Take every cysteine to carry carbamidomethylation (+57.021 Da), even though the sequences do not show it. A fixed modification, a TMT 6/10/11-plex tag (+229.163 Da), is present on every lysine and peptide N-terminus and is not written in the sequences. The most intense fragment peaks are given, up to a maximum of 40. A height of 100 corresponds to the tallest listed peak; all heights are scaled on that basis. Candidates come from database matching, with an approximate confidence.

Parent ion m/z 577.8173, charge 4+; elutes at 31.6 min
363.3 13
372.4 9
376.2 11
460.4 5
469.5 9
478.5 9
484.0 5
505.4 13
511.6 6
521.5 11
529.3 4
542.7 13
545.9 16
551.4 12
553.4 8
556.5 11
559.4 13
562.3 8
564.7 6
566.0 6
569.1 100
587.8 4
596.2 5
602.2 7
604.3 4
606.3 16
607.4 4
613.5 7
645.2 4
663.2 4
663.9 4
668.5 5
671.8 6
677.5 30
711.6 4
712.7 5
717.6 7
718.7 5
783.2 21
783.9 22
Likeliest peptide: GIRPAPGYPSQPDHTEK (0.99)
Mods: only the fixed ones | Molecular formula: C97[13C]8H164N26[15N]2O30 | Error: +1.0 ppm | Backbone bonds with an ion: 7 of 16 | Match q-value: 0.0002 | Neutral mass: 2307.240 Da | Stretches of unproven order: G1-R3, P4-Y8, P9-S10, P12-H14
Matched peaks: 376.2 (y1), 505.4 (y2), 606.3 (y3), 478.5 (y6++), 556.5 (b3), 521.5 (b8++), 613.5 (b10++), 677.5 (b11++), 372.4 (a2 or y4++), 607.4 (y3 isotope)

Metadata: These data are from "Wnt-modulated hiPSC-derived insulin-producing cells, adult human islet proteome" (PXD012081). Taxonomy: Homo sapiens. Sample conditions: run type: fraction series; material: hiPSC-derived pancreatic endocrine cells and adult pancreatic islets (mixed in TMT pool); extract: basic pH reversed-phase peptide fraction. Proteolysis was carried out with trypsin. Fragmentation: CID; instrument: Orbitrap Fusion. Low-resolution MS/MS; allow 0.5 m/z on fragment masses.